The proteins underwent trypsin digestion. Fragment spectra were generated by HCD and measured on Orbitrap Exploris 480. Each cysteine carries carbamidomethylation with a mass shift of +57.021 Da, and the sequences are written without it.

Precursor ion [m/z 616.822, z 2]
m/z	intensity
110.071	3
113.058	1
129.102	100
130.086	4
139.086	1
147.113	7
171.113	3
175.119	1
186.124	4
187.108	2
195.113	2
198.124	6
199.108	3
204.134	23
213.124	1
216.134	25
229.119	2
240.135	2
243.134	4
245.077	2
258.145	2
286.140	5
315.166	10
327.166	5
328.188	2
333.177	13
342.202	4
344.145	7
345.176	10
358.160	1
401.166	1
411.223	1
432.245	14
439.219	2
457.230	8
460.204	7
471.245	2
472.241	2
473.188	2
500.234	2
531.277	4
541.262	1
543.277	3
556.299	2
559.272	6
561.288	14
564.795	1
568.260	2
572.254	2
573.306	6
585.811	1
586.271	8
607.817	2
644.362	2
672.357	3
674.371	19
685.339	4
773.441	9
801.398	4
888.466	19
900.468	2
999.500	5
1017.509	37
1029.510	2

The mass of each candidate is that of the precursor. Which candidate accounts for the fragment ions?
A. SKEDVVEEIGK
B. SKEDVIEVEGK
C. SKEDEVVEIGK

B = SKEDVIEVEGK. b and y ions that find a matching peak: 12 for A, 18 for B and 10 for C.

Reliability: 0.99
Ion assignments: 147.113 is y1, 204.134 is y2, 333.177 is y3, 432.245 is y4, 561.288 is y5, 674.371 is y6, 773.441 is y7, 888.466 is y8, 1017.509 is y9, 573.306 is y10++, 216.134 is b2, 345.176 is b3, 460.204 is b4, 559.272 is b5, 672.357 is b6, 801.398 is b7, 900.468 is b8, 1029.510 is b9, 129.102 is y1-H2O, 130.086 is y1-NH3, 186.124 is y2-H2O, 187.108 is y2-NH3, 315.166 is y3-H2O, 543.277 is y5-H2O, 999.500 is y9-H2O, 564.795 is y10-NH3++, 198.124 is b2-H2O, 199.108 is b2-NH3, 327.166 is b3-H2O, 541.262 is b5-H2O, 531.277 is a5, 644.362 is a6, 607.817 is precursor-H2O++, 229.119 is EV internal, 240.135 is KE-H2O internal, 243.134 is IE internal, 245.077 is ED internal, 258.145 is KE internal, 286.140 is VEG internal, 328.188 is DVI internal, 342.202 is VIE internal, 344.145 is EDV internal, 358.160 is EVE internal, 457.230 is EDVI internal, 471.245 is IEVE internal, 472.241 is KEDV internal